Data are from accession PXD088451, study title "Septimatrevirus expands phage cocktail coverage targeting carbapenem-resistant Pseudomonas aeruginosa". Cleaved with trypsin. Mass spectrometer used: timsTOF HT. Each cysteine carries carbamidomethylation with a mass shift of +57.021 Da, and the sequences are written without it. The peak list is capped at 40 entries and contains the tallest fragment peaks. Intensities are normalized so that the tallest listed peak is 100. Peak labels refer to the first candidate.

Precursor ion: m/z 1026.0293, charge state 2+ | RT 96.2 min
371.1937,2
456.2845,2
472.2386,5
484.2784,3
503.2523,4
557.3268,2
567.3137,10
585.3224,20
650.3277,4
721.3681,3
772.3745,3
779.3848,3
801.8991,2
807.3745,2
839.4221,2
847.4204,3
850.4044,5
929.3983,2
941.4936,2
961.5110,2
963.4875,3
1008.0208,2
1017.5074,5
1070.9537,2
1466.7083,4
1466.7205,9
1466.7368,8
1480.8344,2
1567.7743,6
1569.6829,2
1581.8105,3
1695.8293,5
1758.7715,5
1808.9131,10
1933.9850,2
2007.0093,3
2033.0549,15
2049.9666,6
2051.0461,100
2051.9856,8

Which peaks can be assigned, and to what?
{"503.2523": "y5", "650.3277": "y6", "721.3681": "y7", "850.4044": "y8", "963.4875": "y9", "1466.7205": "y14", "1567.7743": "y15", "1695.8293": "y17", "1808.9131": "y18", "961.5110": "y19++", "484.2784": "b5", "585.3224": "b6", "941.4936": "b10", "839.4221": "y17-H2O++", "567.3137": "b6-H2O", "456.2845": "a5", "557.3268": "a6", "1017.5074": "parent-NH3++", "2051.0461": "parent"}

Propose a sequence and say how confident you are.
ELIGATPASTFLEAFGN(+0.98)GVR
Reliability: fairly high

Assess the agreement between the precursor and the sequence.
We calculate m/z 1026.0258, so the error is +3.4 ppm.

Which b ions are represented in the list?
b5, b6 and b10.

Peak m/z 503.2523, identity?
m/z 503.2523 corresponds to y5, i.e. the last 5 residues (GNGVR), charge 1+.

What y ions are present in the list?
y5, y6, y7, y8, y9, y14, y15, y17, y18 and y19.